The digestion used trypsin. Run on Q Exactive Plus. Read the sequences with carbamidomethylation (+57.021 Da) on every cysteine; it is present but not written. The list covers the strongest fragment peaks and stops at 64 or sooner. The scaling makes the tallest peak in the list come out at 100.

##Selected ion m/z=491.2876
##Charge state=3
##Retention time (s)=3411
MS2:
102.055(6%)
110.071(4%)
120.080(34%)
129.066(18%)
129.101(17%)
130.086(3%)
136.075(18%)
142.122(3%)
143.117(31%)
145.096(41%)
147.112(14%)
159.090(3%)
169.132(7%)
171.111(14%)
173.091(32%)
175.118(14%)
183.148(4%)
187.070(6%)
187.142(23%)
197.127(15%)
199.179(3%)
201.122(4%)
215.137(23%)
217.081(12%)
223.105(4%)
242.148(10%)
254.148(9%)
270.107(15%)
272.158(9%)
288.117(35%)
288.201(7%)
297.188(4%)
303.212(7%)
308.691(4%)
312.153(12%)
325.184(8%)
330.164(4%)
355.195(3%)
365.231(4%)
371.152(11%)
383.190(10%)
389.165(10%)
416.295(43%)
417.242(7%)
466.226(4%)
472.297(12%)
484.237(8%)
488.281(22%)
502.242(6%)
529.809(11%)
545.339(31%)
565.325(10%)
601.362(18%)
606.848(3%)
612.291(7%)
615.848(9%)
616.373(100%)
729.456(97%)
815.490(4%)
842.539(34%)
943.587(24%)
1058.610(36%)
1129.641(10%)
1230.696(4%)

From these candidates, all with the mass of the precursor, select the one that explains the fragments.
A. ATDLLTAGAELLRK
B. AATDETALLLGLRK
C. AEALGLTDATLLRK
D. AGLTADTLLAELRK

Answer: D, AGLTADTLLAELRK. Matching b and y ions: 7 for A, 3 for B, 3 for C and 19 for D.

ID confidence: confident
Ions assigned: 147.112 y1 | 303.212 y2 | 416.295 y3 | 545.339 y4 | 616.373 y5 | 308.691 y5²⁺ | 729.456 y6 | 365.231 y6²⁺ | 842.539 y7 | 943.587 y8 | 472.297 y8²⁺ | 1058.610 y9 | 529.809 y9²⁺ | 1129.641 y10 | 565.325 y10²⁺ | 1230.696 y11 | 615.848 y11²⁺ | 129.066 b2 | 242.148 b3 | 129.101 y1-H2O | 130.086 y1-NH3 | 606.848 y11-H2O²⁺ | 325.184 b4-H2O | 612.291 b7-H2O | 143.117 int GL-CO | 145.096 int TA-CO | 171.111 int GL | 173.091 int TA | 187.070 int AD | 187.142 int LT-CO | 197.127 int LT-H2O | 215.137 int LT | 217.081 int DT | 254.148 int GLT-H2O | 270.107 int TAD-H2O | 272.158 int GLT | 288.117 int TAD | 312.153 int DTL-H2O | 330.164 int DTL | 389.165 int TADT | 102.055 immonium E